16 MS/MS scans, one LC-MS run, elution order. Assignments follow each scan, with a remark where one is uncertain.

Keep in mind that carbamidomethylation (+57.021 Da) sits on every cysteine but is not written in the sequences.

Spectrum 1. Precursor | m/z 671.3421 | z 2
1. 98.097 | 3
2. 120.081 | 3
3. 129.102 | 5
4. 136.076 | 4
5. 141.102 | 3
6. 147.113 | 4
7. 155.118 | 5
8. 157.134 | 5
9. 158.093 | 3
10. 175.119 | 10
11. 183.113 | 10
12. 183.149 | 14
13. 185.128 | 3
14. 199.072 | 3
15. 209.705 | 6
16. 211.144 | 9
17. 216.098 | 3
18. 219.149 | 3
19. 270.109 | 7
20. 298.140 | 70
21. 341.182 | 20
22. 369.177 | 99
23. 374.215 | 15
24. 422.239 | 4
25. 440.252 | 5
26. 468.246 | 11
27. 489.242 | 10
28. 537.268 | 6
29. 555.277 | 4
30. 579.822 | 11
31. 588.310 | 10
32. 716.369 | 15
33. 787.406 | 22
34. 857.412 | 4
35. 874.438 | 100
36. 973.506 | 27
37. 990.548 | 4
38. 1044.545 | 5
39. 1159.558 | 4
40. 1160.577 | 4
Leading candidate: [+26.0157]-VGDAVSAQVDAQR
Probability correct: 90%
Explained peaks: a1 (98.10); a2 (155.12); y1-NH3 (158.09); y1 (175.12); b2 (183.11); b3 (298.14); a4 (341.18); b4 (369.18); y3 (374.22); a5 (440.25); b5 (468.25); y4 (489.24); b6-H2O (537.27); b6 (555.28); y5 (588.31); y6 (716.37); y7 (787.41); y8-NH3 (857.41); y8 (874.44); y9 (973.51); y10 (1044.55)

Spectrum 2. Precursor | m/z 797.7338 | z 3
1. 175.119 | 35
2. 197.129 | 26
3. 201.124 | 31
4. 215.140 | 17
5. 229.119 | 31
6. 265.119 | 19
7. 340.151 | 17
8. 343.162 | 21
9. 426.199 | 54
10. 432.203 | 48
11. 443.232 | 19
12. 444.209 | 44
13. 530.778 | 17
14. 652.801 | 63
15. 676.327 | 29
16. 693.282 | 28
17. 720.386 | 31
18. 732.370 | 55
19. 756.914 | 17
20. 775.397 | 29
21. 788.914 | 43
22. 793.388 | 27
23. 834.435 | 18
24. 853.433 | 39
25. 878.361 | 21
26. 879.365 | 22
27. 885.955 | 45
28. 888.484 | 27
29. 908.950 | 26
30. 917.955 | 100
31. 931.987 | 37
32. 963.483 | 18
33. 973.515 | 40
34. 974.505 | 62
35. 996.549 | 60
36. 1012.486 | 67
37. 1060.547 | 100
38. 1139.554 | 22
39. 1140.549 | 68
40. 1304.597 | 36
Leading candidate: IDNTIEELGW[+31.9898]KPGISM[+15.9949]EAALR
Probability correct: 90%
Explained peaks: y1 (175.12); int(TI-H2O) (197.13); a2 (201.12); int(TI) (215.14); b2 (229.12); b3 (343.16); b4-H2O (426.20); b4 (444.21); y10++ (530.78); y13++ (732.37); y14-CH4SO++ (756.91); y14++ (788.91); y7 (793.39); y15++ (853.43); y16-CH4SO++ (885.96); y16-H2O++ (908.95); y16++ (917.96); y17++ (974.51); y10-CH4SO (996.55); y10 (1060.55); y20++ (1139.55)

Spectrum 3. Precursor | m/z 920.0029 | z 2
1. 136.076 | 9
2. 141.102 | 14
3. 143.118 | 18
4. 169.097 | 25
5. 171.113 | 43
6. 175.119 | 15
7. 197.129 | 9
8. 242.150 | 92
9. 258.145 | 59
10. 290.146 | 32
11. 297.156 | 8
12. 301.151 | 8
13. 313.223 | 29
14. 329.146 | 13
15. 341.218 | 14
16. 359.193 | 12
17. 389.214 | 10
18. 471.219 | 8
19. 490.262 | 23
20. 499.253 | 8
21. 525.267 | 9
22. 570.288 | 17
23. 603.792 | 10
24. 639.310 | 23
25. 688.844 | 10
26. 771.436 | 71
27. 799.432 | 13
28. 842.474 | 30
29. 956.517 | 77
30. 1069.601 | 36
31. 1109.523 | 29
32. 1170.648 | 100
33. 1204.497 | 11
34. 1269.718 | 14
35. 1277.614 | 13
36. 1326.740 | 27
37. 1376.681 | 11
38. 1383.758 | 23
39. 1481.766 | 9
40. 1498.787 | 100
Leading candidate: VAAVN[+0.9840]GGVTINAPALTVN[+0.9840]R
Probability correct: 99%
Explained peaks: int(AP-CO) (141.10); a2 (143.12); int(AP) (169.10); b2 (171.11); y1 (175.12); b3 (242.15); int(GVT) (258.15); y2 (290.15); a4 (313.22); int(VN[+0.9840]GG) (329.15); b4 (341.22); y3 (389.21); y4 (490.26); b7 (570.29); y7 (771.44); y16++ (799.43); y8 (842.47); y9 (956.52); y10 (1069.60); y11 (1170.65); y12 (1269.72); y13 (1326.74); y14 (1383.76); y15-NH3 (1481.77); y15 (1498.79)

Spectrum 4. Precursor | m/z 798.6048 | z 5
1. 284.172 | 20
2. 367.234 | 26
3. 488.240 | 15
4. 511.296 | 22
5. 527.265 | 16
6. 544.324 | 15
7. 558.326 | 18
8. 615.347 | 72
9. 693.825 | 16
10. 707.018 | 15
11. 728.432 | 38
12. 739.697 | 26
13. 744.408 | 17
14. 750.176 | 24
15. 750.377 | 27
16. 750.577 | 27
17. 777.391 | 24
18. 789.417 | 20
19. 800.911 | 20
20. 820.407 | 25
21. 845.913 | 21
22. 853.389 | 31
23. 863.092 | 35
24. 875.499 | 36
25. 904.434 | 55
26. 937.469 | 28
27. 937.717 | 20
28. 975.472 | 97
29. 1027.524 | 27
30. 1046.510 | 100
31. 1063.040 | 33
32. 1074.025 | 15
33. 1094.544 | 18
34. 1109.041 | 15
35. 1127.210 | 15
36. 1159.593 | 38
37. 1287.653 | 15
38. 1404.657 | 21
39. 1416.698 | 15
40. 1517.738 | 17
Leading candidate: AGIPAVVCGPGDIQQAHKPDEFVALEQLAACEAFLHK picked at isotope +2
Probability correct: 90%
Explained peaks: y2 (284.17); int(PAVV) (367.23); y8++ (488.24); int(PAVVC) (527.27); y4 (544.32); y6 (744.41); y14++ (800.91); y7 (904.43); y8 (975.47); y9 (1046.51); y30+++ (1127.21); y10 (1159.59); y11 (1287.65); y12 (1416.70); b16-NH3 (1517.74)

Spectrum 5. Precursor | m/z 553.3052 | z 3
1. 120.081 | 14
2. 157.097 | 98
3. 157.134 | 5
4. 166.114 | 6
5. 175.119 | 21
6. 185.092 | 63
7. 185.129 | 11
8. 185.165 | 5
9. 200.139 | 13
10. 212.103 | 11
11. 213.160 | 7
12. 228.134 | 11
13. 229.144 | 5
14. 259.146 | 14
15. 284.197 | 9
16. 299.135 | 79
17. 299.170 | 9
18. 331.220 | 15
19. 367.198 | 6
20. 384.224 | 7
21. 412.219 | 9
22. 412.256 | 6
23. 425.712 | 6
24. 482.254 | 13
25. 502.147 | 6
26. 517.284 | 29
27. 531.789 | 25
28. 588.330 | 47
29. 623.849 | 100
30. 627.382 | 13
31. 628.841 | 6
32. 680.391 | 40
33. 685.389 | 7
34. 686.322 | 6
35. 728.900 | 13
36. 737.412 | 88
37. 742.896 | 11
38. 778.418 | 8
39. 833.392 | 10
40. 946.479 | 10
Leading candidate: [+26.0157]-SANIALVLFADGERR
Probability correct: 80%
Explained peaks: immonium F (120.08); a2 (157.10); int(IA-CO) (157.13); y2++ (166.11); y1 (175.12); b2 (185.09); int(IA) (185.13); int(LV-CO) (185.17); int(NI-CO) (200.14); int(LV) (213.16); int(NI) (228.13); y4++ (259.15); int(ALV) (284.20); b3 (299.14); int(ANI) (299.17); y2 (331.22); a4 (384.22); b4 (412.22); int(NIAL) (412.26); y7++ (425.71); y8++ (482.25); y4 (517.28); y9++ (531.79); y10++ (588.33); y11++ (623.85); y12++ (680.39); y6-NH3 (686.32); y13-NH3++ (728.90); y13++ (737.41); y7-NH3 (833.39); y8-NH3 (946.48)

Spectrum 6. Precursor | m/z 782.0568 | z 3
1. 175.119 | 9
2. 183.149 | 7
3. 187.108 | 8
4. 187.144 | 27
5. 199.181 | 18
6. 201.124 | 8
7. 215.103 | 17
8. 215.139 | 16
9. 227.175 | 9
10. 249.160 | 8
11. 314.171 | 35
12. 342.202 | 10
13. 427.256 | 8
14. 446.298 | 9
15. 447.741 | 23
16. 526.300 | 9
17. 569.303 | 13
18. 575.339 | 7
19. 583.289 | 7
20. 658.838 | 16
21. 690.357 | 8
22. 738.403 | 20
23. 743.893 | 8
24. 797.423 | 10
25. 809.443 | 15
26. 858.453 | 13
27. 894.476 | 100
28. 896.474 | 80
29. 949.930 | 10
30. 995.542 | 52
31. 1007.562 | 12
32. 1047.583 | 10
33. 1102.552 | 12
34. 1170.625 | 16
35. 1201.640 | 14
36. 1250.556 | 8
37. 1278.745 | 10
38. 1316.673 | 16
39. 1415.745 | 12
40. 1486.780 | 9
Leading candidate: VDVIYTNTDN[+0.9840]NVVSAYESLVK
Probability correct: 30%
Other candidates: VDVIYTN[+0.9840]TDNNVVSAYESLVK (prob. 30%); VDVIYTNTDNN[+0.9840]VVSAYESLVK (prob. 30%)
Explained peaks under the best match: a2 (187.11); b2 (215.10); y4-NH3++ (215.14); b3 (314.17); b4 (427.26); y4 (446.30); y5 (575.34); y6 (738.40); y7 (809.44); y8 (896.47); y9 (995.54); b11 (1250.56)

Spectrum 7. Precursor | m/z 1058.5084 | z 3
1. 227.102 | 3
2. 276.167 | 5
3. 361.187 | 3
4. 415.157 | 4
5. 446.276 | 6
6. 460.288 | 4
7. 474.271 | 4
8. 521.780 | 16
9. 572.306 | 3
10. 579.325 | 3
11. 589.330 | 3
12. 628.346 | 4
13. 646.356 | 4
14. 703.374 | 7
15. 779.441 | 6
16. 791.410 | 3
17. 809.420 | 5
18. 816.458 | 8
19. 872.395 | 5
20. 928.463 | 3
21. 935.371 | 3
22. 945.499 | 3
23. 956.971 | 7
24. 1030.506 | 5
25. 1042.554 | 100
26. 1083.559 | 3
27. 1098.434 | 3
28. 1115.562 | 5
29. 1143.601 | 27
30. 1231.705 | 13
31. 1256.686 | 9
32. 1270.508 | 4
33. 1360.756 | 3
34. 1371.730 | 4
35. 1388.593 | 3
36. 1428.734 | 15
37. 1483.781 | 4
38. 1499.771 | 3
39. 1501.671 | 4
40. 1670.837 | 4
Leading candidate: LGFGVTAYGCTTCIGNAGDLTPELNEAITR picked at isotope +2
Probability correct: 99%
Explained peaks: int(PE) (227.10); y2 (276.17); int(GFGV) (361.19); a5 (446.28); y4 (460.29); b5 (474.27); y9++ (521.78); y10++ (572.31); y5 (589.33); b7-H2O (628.35); b7 (646.36); y6 (703.37); b8-H2O (791.41); b8 (809.42); y7 (816.46); y8 (945.50); y9 (1042.55); y10 (1143.60); y11 (1256.69); b13 (1388.59); y13 (1428.73); y14 (1499.77); b14 (1501.67); y16 (1670.84)

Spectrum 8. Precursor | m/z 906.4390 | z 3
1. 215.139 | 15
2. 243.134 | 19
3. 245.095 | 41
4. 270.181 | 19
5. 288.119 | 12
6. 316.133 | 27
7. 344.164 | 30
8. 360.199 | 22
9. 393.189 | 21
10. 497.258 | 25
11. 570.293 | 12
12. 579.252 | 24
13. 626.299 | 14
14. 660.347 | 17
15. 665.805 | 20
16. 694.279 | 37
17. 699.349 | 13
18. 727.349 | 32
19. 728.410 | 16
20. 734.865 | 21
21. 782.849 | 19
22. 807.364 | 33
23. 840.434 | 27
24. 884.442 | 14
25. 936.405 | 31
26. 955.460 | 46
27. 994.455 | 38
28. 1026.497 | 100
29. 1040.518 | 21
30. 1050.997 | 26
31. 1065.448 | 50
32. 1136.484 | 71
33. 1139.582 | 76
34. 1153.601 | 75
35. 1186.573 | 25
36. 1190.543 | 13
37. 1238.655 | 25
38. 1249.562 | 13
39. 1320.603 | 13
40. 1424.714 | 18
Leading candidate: M[+15.9949]PVGTLITDMDTGEVIADLTEHGQR picked at isotope +2
Probability correct: 99%
Explained peaks: int(TL) (215.14); b2 (245.10); int(TGE) (288.12); b3 (344.16); y3 (360.20); y4 (497.26); y10++ (570.29); y5 (626.30); y6 (727.35); y7 (840.43); prec-CH4SO+++ (884.44); y8 (955.46); y18++ (994.46); y9 (1026.50); y19++ (1051.00); y10 (1139.58); y22++ (1186.57); b11 (1190.54); y11 (1238.66); y13 (1424.71)

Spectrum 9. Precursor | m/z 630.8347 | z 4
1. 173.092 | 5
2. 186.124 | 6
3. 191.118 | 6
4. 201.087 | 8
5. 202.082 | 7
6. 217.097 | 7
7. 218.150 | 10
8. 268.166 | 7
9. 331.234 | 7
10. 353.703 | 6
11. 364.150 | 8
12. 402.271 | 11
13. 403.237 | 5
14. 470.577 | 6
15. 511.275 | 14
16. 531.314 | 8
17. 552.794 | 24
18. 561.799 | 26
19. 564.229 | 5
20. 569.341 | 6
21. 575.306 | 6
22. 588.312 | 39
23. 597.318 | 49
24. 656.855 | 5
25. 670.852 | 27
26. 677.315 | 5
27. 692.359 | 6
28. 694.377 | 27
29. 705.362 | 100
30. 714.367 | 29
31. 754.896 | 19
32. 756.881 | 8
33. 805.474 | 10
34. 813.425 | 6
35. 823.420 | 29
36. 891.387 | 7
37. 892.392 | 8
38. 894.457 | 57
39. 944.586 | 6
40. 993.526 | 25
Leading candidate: RLDLAHVTDTAFSVVAEYEALAK picked at isotope +1
Probability correct: 99%
Explained peaks: int(TA) (173.09); int(AE) (201.09); y2 (218.15); y3 (331.23); b6++ (353.70); int(AEY) (364.15); y4 (402.27); b7++ (403.24); b9++ (511.28); y5 (531.31); b10-H2O++ (552.79); b10++ (561.80); b5 (569.34); b11-H2O++ (588.31); b11++ (597.32); b12++ (670.85); y6 (694.38); b13-H2O++ (705.36); b13++ (714.37); b14-H2O++ (754.90); b7 (805.47); y7 (823.42); y8 (894.46); y9 (993.53)

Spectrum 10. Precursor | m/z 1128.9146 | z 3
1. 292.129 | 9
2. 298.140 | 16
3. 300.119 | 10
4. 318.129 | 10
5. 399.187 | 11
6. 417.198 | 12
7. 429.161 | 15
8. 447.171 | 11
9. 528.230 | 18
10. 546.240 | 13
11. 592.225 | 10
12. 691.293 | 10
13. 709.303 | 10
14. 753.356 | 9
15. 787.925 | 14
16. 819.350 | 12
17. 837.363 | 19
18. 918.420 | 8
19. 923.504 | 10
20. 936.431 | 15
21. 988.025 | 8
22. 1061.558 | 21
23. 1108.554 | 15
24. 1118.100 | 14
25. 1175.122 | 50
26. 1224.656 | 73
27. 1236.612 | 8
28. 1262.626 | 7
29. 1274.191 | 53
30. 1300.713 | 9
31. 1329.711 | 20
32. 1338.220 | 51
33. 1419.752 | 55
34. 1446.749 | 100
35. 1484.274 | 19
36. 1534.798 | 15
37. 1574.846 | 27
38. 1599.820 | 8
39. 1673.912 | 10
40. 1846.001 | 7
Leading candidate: VSETEYQVVNLFETAVKPLQGAARPSQFQF picked at isotope +1
Probability correct: 99%
Explained peaks: int(YQ) (292.13); b3-H2O (298.14); int(SET-H2O) (300.12); int(SET) (318.13); b4-H2O (399.19); b4 (417.20); int(SETE) (447.17); b5-H2O (528.23); b5 (546.24); b6-H2O (691.29); b6 (709.30); y6 (753.36); y14++ (787.93); b7-H2O (819.35); b7 (837.36); b8-H2O (918.42); y17++ (923.50); b8 (936.43); y18++ (988.03); y19++ (1061.56); y10 (1108.55); y20++ (1118.10); y21++ (1175.12); y22++ (1224.66); y11 (1236.61); b11 (1262.63); y23++ (1274.19); y24-NH3++ (1329.71); y24++ (1338.22); y25++ (1419.75); y13 (1446.75); y26++ (1484.27); y27++ (1534.80); y14 (1574.85); y15 (1673.91); y17 (1846.00)

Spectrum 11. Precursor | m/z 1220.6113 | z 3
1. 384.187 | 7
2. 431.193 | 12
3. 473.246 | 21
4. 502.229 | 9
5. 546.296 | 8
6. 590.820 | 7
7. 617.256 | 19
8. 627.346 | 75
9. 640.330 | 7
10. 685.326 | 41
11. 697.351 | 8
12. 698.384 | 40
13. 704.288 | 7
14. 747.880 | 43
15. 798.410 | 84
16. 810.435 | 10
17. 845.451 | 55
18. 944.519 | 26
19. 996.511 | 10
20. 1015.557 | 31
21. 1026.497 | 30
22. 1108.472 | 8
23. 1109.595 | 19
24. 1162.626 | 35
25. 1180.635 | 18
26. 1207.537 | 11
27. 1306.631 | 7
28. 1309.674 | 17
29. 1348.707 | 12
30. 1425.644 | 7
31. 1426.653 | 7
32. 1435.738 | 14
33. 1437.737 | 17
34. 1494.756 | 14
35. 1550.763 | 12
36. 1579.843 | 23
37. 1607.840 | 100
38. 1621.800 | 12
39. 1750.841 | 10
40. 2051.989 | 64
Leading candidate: RSASAPDIPTLAEQGLPGFEADSWFAVFAPANTPK picked at isotope +1
Probability correct: 99%
Explained peaks: int(PANT) (384.19); int(PGFE) (431.19); b5 (473.25); int(PGFEA) (502.23); b11-H2O++ (546.30); b12++ (590.82); int(PGFEAD) (617.26); y6 (627.35); int(PTLAEQ) (640.33); b7 (685.33); y7 (698.38); b15++ (747.88); b8 (798.41); y8 (845.45); y9 (944.52); b10 (996.51); y10 (1015.56); y19++ (1026.50); b11 (1109.60); y11 (1162.63); b12 (1180.64); b13 (1309.67); y12 (1348.71); y13 (1435.74); b14 (1437.74); b15 (1494.76); y14 (1550.76); a16 (1579.84); b16 (1607.84); y15 (1621.80); y16 (1750.84); y19 (2051.99)

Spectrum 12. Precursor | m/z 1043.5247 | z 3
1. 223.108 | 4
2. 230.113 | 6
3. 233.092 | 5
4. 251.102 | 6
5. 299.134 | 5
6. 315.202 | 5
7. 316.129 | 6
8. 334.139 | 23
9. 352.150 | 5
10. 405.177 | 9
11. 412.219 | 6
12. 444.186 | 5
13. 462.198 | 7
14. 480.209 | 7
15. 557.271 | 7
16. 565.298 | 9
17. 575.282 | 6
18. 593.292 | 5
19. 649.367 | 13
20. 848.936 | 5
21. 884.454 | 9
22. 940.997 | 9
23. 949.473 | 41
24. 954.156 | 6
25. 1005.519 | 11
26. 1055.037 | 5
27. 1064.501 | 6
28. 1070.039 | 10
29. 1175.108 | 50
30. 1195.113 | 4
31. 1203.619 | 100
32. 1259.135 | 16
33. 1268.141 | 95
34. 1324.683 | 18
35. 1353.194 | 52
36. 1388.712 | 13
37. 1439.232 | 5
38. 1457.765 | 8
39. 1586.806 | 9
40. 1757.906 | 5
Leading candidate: YSTAGIEGPLEEIASYILRN[+0.9840]GQDVVFER picked at isotope +1
Probability correct: 90%
Explained peaks: a2 (223.11); int(TAG) (230.11); b2-H2O (233.09); b2 (251.10); b3-H2O (334.14); b3 (352.15); b4-H2O (405.18); b5-H2O (462.20); b5 (480.21); a6 (565.30); b6-H2O (575.28); b6 (593.29); y5 (649.37); y14++ (848.94); y15++ (884.45); y16++ (941.00); y8 (949.47); y17++ (1005.52); y9 (1064.50); y18++ (1070.04); y20++ (1175.11); y21-NH3++ (1195.11); y21++ (1203.62); y22-H2O++ (1259.14); y22++ (1268.14); y23++ (1324.68); y24++ (1353.19); y25++ (1388.71); y26++ (1439.23)

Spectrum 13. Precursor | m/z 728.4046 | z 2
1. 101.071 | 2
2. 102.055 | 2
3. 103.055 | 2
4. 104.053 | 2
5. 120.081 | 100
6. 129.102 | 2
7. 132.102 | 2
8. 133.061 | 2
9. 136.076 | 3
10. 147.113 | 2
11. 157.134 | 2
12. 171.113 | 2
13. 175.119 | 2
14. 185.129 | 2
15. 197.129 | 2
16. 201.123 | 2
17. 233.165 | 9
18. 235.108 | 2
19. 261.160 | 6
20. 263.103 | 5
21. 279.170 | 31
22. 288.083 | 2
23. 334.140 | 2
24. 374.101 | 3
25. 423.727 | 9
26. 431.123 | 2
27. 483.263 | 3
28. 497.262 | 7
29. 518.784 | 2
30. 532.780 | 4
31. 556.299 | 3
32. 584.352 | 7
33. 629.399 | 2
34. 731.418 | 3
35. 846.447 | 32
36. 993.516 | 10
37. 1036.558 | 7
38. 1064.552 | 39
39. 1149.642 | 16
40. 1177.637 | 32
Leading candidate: RISGGIFDFALFL
Probability correct: 99%
Explained peaks: immonium F (120.08); y1 (132.10); int(AL-CO) (157.13); int(GI) (171.11); int(AL) (185.13); int(IS) (201.12); int(FD-CO) (235.11); y2-H2O (261.16); int(FD) (263.10); y2 (279.17); int(DFA) (334.14); b8++ (423.73); b9++ (497.26); b10++ (532.78); b6 (584.35); b7 (731.42); b8 (846.45); b9 (993.52); a10 (1036.56); b10 (1064.55); a11 (1149.64); b11 (1177.64)

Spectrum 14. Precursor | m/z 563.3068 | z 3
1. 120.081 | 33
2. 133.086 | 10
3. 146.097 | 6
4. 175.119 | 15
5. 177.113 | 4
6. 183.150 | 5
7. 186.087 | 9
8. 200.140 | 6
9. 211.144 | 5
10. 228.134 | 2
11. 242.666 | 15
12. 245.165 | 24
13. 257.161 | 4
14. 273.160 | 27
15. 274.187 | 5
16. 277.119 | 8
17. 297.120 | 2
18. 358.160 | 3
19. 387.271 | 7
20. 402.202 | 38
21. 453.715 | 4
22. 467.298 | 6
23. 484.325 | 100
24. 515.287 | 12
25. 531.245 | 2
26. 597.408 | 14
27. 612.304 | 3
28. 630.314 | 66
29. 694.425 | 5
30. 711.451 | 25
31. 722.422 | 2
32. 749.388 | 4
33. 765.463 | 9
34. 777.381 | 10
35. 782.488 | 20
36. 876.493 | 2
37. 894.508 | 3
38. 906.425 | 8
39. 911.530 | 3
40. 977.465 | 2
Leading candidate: [+26.0157]-VFELDFEANLPIVR
Probability correct: 90%
Explained peaks: immonium F (120.08); y1 (175.12); int(LP-CO) (183.15); int(AN) (186.09); int(NL-CO) (200.14); int(LP) (211.14); int(NL) (228.13); y4++ (242.67); a2 (245.17); y2-NH3 (257.16); b2 (273.16); y2 (274.19); int(FE) (277.12); int(ELD) (358.16); y3 (387.27); b3 (402.20); y4-NH3 (467.30); y4 (484.33); b4 (515.29); y5 (597.41); b5-H2O (612.30); b5 (630.31); y6-NH3 (694.43); y6 (711.45); a6 (749.39); y7-NH3 (765.46); b6 (777.38); y7 (782.49); y8-NH3 (894.51); b7 (906.43); y8 (911.53); b8 (977.47)

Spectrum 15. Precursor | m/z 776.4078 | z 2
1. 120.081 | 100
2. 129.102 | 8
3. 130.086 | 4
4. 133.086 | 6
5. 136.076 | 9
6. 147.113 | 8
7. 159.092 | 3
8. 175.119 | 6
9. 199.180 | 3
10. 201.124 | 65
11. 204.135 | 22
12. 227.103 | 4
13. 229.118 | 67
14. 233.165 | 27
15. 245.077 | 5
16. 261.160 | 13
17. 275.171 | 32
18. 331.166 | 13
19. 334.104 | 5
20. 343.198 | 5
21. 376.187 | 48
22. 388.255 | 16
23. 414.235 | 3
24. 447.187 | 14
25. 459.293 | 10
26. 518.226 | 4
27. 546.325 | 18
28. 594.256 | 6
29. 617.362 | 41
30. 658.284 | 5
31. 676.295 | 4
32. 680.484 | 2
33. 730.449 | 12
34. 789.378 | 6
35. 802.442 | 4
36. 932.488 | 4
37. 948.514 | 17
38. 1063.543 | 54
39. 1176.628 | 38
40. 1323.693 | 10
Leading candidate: DLFLDW[+31.9898]IASAIAGK
Probability correct: 90%
Explained peaks: immonium F (120.08); y1-H2O (129.10); y1-NH3 (130.09); y1 (147.11); immonium W (159.09); a2 (201.12); y2 (204.14); b2 (229.12); int(LF-CO) (233.17); int(LF) (261.16); y3 (275.17); int(DW[+31.9898]) (334.10); int(IASA) (343.20); b3 (376.19); y4 (388.26); int(LDW[+31.9898]) (447.19); y5 (459.29); int(DW[+31.9898]IA) (518.23); y6 (546.33); int(FLDW[+31.9898]) (594.26); y7 (617.36); y8 (730.45); y9 (948.51); y10 (1063.54); y11 (1176.63); y12 (1323.69)

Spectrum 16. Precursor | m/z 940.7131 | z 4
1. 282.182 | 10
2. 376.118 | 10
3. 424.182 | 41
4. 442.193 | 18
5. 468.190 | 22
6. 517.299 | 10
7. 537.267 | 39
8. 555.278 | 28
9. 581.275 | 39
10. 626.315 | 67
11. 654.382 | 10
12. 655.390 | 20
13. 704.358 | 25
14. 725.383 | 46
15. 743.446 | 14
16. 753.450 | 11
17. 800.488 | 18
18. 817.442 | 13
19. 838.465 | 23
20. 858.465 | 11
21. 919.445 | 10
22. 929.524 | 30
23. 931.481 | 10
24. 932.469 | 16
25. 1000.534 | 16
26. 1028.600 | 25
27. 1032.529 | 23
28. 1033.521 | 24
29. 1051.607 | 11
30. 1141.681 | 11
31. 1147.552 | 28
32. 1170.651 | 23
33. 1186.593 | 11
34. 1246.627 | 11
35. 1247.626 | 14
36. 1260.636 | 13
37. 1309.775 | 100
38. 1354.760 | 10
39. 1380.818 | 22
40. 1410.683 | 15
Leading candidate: LITTM[+15.9949]DDILDLMEDVAETISLYDVTN[+0.9840]LTDEALR picked at isotope +1
Probability correct: 80%
Other candidates: LITTM[+15.9949]DDILDLMEDVAETISLYDVTNLTDEALR picked at isotope +2 (prob. 10%)
Explained peaks under the best match: int(MED) (376.12); y6 (704.36); y7 (817.44); b8 (919.45); y8 (932.47); b9 (1032.53); y9 (1033.52); b10 (1147.55); y11 (1247.63); b11 (1260.64); y12 (1410.68)

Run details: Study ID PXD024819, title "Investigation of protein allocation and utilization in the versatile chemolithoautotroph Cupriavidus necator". This sample is of Cupriavidus necator H16 origin. Sample conditions: strain: H16 (DSM 428); genome: GCA_000009285.2; material: whole cells; setting: chemostat steady state; medium: minimal medium, ammonium limitation (fructose carbon source); dilution rate: 0.25 per hour. Digestion was done with trypsin. MS2 spectra: HCD, acquired on Q Exactive HF.